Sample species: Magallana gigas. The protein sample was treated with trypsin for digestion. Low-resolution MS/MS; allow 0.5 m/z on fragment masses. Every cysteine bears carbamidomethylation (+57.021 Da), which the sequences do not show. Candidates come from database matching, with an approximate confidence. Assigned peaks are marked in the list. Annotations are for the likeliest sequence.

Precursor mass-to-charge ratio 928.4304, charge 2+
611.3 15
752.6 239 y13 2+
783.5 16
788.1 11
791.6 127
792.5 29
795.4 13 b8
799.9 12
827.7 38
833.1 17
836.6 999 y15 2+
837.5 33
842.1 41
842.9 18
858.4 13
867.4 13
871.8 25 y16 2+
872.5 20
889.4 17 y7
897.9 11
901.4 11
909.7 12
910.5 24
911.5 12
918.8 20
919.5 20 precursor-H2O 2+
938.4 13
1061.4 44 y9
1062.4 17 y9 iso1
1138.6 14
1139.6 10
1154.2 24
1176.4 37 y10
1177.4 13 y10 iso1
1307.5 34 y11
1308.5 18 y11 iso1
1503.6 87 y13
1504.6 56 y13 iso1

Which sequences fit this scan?
LAPAPVMDGDQNSSYYK, probability 99%

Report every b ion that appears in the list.
b8.

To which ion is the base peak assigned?
The identity of the m/z 836.6 peak is y15 2+: the last 15 residues (PAPVMDGDQNSSYYK), charge 2+.